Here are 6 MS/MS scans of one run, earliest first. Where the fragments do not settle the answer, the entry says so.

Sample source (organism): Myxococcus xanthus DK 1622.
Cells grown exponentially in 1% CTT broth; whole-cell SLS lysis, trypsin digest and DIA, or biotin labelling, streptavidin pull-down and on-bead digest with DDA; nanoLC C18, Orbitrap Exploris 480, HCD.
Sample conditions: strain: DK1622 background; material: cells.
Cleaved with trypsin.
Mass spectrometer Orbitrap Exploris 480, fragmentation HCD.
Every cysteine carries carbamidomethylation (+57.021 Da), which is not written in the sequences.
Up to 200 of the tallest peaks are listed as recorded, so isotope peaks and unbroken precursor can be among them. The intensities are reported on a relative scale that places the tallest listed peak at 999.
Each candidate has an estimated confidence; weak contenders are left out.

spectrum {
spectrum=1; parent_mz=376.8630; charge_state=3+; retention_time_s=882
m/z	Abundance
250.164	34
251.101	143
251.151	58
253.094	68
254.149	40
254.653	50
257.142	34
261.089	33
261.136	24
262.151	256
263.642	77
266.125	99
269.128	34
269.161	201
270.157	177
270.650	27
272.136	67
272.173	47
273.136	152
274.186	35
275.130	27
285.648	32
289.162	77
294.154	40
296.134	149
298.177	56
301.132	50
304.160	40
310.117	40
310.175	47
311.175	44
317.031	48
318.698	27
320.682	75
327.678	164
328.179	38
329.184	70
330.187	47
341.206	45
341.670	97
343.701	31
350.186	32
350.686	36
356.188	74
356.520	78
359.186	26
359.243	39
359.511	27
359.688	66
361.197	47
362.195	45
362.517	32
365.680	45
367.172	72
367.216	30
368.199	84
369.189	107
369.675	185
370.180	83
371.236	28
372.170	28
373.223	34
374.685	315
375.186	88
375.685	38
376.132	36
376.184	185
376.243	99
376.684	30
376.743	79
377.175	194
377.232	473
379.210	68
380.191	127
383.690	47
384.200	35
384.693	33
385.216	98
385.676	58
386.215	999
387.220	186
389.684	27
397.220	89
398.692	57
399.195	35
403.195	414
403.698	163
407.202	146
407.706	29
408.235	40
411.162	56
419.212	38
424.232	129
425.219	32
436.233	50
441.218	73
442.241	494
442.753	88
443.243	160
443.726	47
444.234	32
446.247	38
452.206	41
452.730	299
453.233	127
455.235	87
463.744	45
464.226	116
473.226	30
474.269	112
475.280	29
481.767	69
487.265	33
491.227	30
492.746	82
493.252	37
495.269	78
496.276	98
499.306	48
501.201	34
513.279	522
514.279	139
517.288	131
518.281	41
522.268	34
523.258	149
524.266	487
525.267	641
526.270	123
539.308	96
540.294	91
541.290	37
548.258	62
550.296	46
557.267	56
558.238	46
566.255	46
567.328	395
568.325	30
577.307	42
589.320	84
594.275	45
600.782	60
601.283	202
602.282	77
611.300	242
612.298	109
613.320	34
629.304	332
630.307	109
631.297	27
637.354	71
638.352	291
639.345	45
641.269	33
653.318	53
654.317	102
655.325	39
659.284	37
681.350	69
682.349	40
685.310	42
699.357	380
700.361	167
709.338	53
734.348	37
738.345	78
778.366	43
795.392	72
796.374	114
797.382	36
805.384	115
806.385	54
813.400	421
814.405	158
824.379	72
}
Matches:
* TTLNWAGHTK (confidence 99%)
Formula: C50H77N15O15; Explained intensity: 24%
Matched peaks:
385.216 → y3
442.241 → y4
513.279 → y5
257.142 → y5^2+
699.357 → y6
350.186 → y6^2+
813.400 → y7
407.202 → y7^2+
463.744 → y8^2+
441.218 → b8^2+
367.216 → y3-H2O
368.199 → y3-NH3
424.232 → y4-H2O
425.219 → y4-NH3
495.269 → y5-H2O
681.350 → y6-H2O
341.670 → y6-NH3^2+
795.392 → y7-H2O
796.374 → y7-NH3
398.692 → y7-NH3^2+
455.235 → y8-NH3^2+
298.177 → b3-H2O
266.125 → internal-AGH
296.134 → internal-GHT
329.184 → internal-TLN
367.172 → internal-AGHT
452.206 → internal-WAGH
399.195 → y7-NH3^2+ iso1
407.706 → y7^2+ iso1
443.243 → y4 iso1
514.279 → y5 iso1
682.349 → y6-H2O iso1
700.361 → y6 iso1
797.382 → y7-NH3 iso1
814.405 → y7 iso1

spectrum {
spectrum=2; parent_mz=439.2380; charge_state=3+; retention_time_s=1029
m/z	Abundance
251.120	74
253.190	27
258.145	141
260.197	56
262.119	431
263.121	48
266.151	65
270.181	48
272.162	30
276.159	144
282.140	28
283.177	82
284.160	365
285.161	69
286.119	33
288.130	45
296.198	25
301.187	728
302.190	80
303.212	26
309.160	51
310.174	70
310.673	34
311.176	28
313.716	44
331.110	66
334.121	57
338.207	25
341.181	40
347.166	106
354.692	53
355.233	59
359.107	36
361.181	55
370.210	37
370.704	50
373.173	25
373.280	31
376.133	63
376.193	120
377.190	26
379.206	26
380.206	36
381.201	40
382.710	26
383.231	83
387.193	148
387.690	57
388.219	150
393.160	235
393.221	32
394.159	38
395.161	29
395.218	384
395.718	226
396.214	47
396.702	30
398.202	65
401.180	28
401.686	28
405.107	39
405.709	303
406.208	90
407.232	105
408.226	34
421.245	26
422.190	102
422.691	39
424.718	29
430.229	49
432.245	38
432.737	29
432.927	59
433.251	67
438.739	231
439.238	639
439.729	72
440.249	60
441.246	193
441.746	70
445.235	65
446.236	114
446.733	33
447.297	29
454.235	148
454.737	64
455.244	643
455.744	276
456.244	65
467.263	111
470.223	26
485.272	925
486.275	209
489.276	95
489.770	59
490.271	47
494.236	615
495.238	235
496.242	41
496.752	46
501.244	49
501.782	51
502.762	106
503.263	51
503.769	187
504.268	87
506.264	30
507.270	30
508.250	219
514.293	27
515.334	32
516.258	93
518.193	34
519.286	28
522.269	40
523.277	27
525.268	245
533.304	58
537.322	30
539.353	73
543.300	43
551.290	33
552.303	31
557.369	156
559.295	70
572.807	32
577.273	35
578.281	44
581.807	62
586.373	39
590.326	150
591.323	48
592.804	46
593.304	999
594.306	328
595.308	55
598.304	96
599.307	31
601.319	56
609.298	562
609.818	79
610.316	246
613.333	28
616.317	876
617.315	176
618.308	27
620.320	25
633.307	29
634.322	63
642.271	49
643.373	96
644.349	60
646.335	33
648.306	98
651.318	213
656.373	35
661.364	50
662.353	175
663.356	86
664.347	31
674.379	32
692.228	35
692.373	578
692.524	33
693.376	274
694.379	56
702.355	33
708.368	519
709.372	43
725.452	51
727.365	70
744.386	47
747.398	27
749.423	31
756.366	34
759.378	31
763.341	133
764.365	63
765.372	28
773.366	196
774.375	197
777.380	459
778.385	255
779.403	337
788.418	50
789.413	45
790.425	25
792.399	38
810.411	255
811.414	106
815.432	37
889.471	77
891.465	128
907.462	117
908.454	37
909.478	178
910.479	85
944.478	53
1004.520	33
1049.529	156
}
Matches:
* KHASLTGDVPPPP (confidence 50%)
* another sequence or form (confidence 50%)
Matched peaks:
310.174 → y3
407.232 → y4
810.411 → b8
405.709 → b8^2+
909.478 → b9
455.244 → b9^2+
503.769 → b10^2+
792.399 → b8-H2O
396.702 → b8-H2O^2+
891.465 → b9-H2O
446.236 → b9-H2O^2+
439.238 → parent^3+
311.176 → y3 iso1
406.208 → b8^2+ iso1
455.744 → b9^2+ iso1
456.244 → b9^2+ iso2
504.268 → b10^2+ iso1
811.414 → b8 iso1
910.479 → b9 iso1

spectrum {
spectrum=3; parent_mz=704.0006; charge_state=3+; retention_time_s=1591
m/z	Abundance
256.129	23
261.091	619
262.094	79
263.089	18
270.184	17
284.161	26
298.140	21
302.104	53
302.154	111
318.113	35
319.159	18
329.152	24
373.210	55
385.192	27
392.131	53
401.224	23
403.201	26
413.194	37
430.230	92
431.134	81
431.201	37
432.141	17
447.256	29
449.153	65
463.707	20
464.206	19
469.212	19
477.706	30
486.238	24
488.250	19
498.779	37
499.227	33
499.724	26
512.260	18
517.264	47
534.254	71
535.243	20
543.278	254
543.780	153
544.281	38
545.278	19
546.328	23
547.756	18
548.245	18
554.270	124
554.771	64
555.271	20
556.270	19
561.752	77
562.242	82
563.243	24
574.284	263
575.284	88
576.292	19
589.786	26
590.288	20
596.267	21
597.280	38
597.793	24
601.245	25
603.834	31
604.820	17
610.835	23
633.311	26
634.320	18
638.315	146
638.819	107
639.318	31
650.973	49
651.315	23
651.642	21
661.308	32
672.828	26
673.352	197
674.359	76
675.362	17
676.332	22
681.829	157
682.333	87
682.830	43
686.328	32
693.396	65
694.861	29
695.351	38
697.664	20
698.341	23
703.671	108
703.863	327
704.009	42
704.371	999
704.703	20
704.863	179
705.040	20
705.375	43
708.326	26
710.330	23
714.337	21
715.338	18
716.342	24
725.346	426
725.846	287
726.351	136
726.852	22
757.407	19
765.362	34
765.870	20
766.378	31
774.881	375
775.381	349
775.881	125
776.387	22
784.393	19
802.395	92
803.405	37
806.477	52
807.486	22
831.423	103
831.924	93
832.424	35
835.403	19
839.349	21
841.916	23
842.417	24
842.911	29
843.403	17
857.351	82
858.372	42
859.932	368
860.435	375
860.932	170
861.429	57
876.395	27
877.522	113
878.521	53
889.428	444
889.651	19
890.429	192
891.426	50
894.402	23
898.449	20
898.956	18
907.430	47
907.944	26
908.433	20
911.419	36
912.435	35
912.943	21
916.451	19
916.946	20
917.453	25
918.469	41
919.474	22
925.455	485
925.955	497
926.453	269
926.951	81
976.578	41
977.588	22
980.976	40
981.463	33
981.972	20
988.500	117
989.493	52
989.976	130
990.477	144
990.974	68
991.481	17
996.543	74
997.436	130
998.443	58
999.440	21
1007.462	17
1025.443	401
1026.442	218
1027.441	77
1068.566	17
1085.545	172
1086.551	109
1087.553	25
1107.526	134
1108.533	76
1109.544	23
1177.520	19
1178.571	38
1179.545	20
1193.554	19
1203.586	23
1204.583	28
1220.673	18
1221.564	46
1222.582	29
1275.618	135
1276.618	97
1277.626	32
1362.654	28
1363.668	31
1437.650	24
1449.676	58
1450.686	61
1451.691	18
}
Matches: no confident match

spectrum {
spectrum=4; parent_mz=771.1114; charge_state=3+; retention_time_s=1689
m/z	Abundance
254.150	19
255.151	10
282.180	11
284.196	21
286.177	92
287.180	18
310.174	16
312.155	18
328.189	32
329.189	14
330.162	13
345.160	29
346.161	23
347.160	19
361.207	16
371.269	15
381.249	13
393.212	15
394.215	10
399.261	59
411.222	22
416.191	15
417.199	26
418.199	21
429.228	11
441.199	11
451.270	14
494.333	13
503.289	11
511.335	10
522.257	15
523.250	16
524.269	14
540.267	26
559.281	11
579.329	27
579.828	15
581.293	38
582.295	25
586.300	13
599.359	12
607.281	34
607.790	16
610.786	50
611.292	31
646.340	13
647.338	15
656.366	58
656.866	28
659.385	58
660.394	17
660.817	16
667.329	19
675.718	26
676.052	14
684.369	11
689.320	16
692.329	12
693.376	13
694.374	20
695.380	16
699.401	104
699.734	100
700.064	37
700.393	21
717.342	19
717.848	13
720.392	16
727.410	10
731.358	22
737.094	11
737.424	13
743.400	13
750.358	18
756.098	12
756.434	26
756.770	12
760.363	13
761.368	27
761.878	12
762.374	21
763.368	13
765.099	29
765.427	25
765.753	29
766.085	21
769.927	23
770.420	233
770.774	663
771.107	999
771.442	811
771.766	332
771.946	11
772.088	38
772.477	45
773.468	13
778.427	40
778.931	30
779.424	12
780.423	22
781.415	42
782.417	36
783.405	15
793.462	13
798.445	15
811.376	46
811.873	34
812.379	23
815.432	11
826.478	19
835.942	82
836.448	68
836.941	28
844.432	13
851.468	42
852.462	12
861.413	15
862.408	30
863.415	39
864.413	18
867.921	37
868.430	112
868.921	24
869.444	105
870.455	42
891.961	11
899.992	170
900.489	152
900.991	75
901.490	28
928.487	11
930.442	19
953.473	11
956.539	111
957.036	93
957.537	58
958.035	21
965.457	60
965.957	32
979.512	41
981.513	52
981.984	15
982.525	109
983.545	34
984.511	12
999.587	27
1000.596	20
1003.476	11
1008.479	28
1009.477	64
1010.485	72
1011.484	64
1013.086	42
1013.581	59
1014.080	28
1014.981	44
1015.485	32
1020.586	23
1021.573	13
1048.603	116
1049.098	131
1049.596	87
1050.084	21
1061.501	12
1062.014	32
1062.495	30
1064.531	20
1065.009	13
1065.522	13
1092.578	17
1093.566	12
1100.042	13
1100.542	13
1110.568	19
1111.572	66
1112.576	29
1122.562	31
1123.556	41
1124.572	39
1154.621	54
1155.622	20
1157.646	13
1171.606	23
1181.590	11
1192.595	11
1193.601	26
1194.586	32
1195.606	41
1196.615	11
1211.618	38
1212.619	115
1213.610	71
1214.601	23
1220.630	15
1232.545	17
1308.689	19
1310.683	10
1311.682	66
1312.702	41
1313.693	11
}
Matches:
* TIALIKDAVRDDQVIGVVTQR via the M+1 peak (confidence 90%)
Formula: C100H176N30O32; Explained intensity: 53%
Matched peaks:
503.289 → y4
659.385 → y6
999.587 → y9
693.376 → y12^2+
778.427 → y14^2+
835.942 → y15^2+
899.992 → y16^2+
956.539 → y17^2+
1013.086 → y18^2+
675.718 → y18^3+
1048.603 → y19^2+
699.401 → y19^3+
737.094 → y20^3+
286.177 → b3
399.261 → b4
656.366 → b12^2+
720.392 → b13^2+
826.478 → b15^2+
1211.618 → y11-H2O
1212.619 → y11-NH3
684.369 → y12-H2O^2+
381.249 → b4-H2O
494.333 → b5-H2O
371.269 → a4
765.099 → parent-NH3^3+
770.774 → parent^3+
287.180 → b3 iso1
656.866 → b12^2+ iso1
660.394 → y6 iso1
676.052 → y18^3+ iso1
699.734 → y19^3+ iso1
700.064 → y19^3+ iso2
700.393 → y19^3+ iso3
737.424 → y20^3+ iso1
765.427 → parent-NH3^3+ iso1
771.107 → parent^3+ iso1
771.442 → parent^3+ iso2
778.931 → y14^2+ iso1
836.448 → y15^2+ iso1
900.489 → y16^2+ iso1
900.991 → y16^2+ iso2
901.490 → y16^2+ iso3
957.036 → y17^2+ iso1
957.537 → y17^2+ iso2
958.035 → y17^2+ iso3
1000.596 → y9 iso1
1013.581 → y18^2+ iso1
1014.080 → y18^2+ iso2
1049.098 → y19^2+ iso1
1049.596 → y19^2+ iso2

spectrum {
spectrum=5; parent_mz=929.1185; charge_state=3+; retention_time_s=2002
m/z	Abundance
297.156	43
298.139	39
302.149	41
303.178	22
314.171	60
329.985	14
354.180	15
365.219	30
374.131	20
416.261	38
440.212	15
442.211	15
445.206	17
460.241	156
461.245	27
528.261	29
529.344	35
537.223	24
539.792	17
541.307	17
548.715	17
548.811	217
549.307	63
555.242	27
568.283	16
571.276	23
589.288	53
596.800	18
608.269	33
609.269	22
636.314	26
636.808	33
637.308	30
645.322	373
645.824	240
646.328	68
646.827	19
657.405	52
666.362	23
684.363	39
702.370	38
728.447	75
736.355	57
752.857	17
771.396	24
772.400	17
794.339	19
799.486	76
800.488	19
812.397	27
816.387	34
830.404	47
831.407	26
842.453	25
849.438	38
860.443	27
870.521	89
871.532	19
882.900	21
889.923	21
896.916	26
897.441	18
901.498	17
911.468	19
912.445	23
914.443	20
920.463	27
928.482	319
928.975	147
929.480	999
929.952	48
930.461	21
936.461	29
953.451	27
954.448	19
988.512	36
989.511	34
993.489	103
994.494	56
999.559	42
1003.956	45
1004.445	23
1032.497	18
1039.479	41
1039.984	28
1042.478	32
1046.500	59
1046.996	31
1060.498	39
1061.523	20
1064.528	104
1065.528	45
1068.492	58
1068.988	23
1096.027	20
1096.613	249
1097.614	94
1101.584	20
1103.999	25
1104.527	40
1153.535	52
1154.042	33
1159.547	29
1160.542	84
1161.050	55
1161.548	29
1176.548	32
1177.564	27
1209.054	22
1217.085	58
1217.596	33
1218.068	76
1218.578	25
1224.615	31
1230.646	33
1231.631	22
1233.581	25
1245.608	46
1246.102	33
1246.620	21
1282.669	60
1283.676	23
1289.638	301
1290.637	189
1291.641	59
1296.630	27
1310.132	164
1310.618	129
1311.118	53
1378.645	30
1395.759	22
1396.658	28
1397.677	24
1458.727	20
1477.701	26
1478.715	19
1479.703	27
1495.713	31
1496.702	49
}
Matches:
* ATFPATLSAYNSN[+0.9840]GVPQAGSLFEPDTK via the M+1 peak (confidence 75%)
* ATFPATLSAYN[+0.9840]SNGVPQAGSLFEPDTK via the M+1 peak (confidence 15%)
Matched peaks, taking the likeliest candidate:
460.241 → y4
736.355 → y6
849.438 → y7
936.461 → y8
993.489 → y9
1064.528 → y10
596.800 → y11^2+
1289.638 → y12
645.322 → y12^2+
589.288 → b6
702.370 → b7
860.443 → b9
1224.615 → b12
1396.658 → b14
1495.713 → b15
1046.500 → y10-H2O
636.314 → y12-H2O^2+
636.808 → y12-NH3^2+
302.149 → b3-H2O
571.276 → b6-H2O
684.363 → b7-H2O
771.396 → b8-H2O
842.453 → b9-H2O
1378.645 → b14-H2O
1477.701 → b15-H2O
297.156 → internal-PQA
354.180 → internal-PQAG
374.131 → internal-NSN[+0.9840]G
461.245 → y4 iso1
637.308 → y12-NH3^2+ iso1
645.824 → y12^2+ iso1
646.328 → y12^2+ iso2
646.827 → y12^2+ iso3
772.400 → b8-H2O iso1
994.494 → y9 iso1
1065.528 → y10 iso1
1290.637 → y12 iso1
1291.641 → y12 iso2
1478.715 → b15-H2O iso1

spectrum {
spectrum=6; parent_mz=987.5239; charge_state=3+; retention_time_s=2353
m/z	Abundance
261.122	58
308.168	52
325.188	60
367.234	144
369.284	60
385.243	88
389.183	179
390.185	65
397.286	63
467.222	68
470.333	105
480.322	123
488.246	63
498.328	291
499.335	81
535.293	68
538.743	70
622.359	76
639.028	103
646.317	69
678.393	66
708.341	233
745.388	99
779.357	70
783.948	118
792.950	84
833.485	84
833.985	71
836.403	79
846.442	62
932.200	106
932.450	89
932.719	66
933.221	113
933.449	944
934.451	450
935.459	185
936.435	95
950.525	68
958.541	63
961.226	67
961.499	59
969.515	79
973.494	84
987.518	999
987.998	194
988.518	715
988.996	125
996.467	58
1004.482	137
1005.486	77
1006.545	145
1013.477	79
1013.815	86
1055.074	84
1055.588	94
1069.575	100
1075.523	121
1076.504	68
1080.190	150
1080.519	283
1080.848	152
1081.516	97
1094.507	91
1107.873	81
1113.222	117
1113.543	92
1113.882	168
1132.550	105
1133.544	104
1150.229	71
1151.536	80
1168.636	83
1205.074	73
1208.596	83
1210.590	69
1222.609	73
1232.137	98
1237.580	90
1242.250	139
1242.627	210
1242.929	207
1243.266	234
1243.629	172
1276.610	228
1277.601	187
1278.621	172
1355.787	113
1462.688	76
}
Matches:
* LLGLTPPPPQEVIQTVGSGAAPGAPFDAMK via the M+1 peak (confidence 90%)
Formula: C134H215N33O40S; Explained intensity: 32%
Matched peaks:
708.341 → y6
836.403 → y8
933.449 → y9
467.222 → y9^2+
1004.482 → y10
1075.523 → y11
1132.550 → y12
1276.610 → y14
973.494 → y20^2+
397.286 → b4
498.328 → b5
1355.787 → b13
261.122 → y2-NH3
1222.609 → y25-H2O^2+
480.322 → b5-H2O
369.284 → a4
470.333 → a5
385.243 → internal-LGLT
646.317 → internal-PPPPQE
499.335 → b5 iso1
934.451 → y9 iso1
935.459 → y9 iso2
1005.486 → y10 iso1
1133.544 → y12 iso1